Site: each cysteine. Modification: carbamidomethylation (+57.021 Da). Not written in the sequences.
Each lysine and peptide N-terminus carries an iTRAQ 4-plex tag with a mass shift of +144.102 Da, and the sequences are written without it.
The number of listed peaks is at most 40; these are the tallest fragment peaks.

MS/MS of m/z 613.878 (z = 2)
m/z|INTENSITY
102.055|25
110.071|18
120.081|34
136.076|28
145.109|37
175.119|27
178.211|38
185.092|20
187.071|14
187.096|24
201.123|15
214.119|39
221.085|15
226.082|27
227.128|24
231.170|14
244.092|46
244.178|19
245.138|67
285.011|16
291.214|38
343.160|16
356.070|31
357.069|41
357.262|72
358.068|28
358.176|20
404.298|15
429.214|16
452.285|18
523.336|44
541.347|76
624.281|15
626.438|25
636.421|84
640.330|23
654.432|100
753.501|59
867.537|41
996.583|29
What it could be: {"VLPSIVNEVL": 0.99}
Mods: only the fixed ones; Theoretical neutral mass: 1225.7404 Da; Matched intensity: 61%; Bond coverage: 7 of 9; Species: Mus musculus; Observed mass: 1225.741 Da; Order not fixed by the main ion series: P3-S4, V9-L10
Marked peaks:
  102.055 imm(E)
  145.109 cleaved tag
  185.092 int(PS)
  201.123 int(SI)
  214.119 int(VN)
  226.082 int(NE-H2O)
  231.170 y2
  244.092 int(NE)
  244.178 b1
  343.160 int(VNE)
  357.262 b2
  523.336 b4-H2O
  541.347 b4
  626.438 a5
  636.421 b5-H2O
  640.330 int(PSIVNE)
  654.432 b5
  753.501 b6
  867.537 b7
  996.583 b8

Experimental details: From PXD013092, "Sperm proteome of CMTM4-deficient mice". The material is from Mus musculus. For digestion, trypsin was used. MS instrument: Q Exactive.